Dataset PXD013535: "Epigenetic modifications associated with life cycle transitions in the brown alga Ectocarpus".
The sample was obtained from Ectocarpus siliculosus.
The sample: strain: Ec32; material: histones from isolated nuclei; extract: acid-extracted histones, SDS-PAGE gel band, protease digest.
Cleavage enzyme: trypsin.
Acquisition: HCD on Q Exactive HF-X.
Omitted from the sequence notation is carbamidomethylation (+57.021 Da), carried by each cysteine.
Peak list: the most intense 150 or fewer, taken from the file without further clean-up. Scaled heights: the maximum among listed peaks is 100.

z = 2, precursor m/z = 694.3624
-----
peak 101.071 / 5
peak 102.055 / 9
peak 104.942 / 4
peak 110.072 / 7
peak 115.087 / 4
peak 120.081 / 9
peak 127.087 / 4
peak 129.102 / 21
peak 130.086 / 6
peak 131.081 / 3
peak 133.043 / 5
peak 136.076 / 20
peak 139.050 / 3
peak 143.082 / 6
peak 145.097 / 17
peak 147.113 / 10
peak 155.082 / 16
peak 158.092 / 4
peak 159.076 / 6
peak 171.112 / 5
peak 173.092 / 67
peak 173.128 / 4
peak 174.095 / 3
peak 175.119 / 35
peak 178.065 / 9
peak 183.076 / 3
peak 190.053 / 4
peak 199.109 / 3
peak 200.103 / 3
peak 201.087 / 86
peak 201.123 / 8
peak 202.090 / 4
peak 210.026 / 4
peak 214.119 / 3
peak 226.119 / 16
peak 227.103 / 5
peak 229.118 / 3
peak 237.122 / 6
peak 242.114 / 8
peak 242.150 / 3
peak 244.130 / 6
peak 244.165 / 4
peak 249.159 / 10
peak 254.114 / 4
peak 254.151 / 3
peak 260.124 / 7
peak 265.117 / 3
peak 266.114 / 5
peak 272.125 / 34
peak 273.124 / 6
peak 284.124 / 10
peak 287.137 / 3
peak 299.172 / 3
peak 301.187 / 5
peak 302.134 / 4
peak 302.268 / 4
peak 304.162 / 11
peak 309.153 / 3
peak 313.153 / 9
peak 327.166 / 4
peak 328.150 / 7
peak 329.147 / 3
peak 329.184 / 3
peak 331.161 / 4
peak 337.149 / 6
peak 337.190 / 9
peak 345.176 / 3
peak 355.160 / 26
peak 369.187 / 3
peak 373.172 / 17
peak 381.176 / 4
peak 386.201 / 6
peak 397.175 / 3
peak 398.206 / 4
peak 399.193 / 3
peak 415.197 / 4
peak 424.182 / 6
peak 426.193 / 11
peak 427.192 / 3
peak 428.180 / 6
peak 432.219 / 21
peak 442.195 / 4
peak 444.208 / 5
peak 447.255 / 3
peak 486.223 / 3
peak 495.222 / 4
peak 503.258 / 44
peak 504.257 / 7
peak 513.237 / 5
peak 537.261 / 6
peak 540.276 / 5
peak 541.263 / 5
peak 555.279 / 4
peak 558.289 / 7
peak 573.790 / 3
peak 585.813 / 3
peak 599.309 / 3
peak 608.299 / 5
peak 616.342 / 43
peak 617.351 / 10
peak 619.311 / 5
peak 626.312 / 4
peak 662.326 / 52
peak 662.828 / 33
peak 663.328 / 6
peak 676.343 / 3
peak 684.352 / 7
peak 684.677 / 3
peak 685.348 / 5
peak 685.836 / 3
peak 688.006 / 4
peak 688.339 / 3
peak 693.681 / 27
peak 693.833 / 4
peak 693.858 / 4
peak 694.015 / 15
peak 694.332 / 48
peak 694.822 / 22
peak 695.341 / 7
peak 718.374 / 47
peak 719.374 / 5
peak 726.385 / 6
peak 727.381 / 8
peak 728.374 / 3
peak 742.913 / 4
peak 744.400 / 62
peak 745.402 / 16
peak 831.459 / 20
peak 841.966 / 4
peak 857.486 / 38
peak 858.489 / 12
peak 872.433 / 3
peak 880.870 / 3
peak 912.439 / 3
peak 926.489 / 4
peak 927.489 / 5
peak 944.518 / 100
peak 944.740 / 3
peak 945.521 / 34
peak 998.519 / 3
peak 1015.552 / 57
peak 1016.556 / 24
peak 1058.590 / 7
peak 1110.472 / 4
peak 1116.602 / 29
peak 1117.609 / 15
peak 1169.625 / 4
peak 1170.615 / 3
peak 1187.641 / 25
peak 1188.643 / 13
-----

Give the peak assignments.
175.119 y1, 304.162 y2, 432.219 y3, 503.258 y4, 616.342 y5, 744.400 y6, 857.486 y7, 944.518 y8, 1015.552 y9, 1116.602 y10, 1187.641 y11, 201.087 b2, 272.125 b3, 373.172 b4, 444.208 b5, 158.092 y1-NH3, 287.137 y2-NH3, 415.197 y3-NH3, 726.385 y6-H2O, 727.381 y6-NH3, 927.489 y8-NH3, 998.519 y9-NH3, 1169.625 y11-H2O, 585.813 y11-NH3²⁺, 183.076 b2-H2O, 254.114 b3-H2O, 355.160 b4-H2O, 513.237 b6-H2O, 626.312 b7-H2O, 173.092 a2, 244.130 a3, 345.176 a4, 131.081 AS-CO internal, 159.076 AS internal, 173.128 SL-CO internal, 200.103 AQ internal, 201.123 SL internal, 242.150 LQ internal, 284.124 EAT-H2O internal, 302.134 EAT internal, 329.147 AQE internal, 329.184 SLQ internal, 101.071 imm. Q, 102.055 imm. E, 174.095 a2 iso1, 202.090 b2 iso1, 504.257 y4 iso1, 617.351 y5 iso1, 745.402 y6 iso1, 858.489 y7 iso1, 945.521 y8 iso1, 1016.556 y9 iso1, 1117.609 y10 iso1, 1188.643 y11 iso1

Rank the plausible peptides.
1. AEATASLQLAQER: high
Looks chimeric with: TASANIIPSSTGAAK, charge 2, m/z 694.87; its peaks: 147.113 y1, 260.124 b3, 331.161 b4, 447.255 y5, 558.289 b6, 718.374 y8, 831.459 y9, 1058.590 y11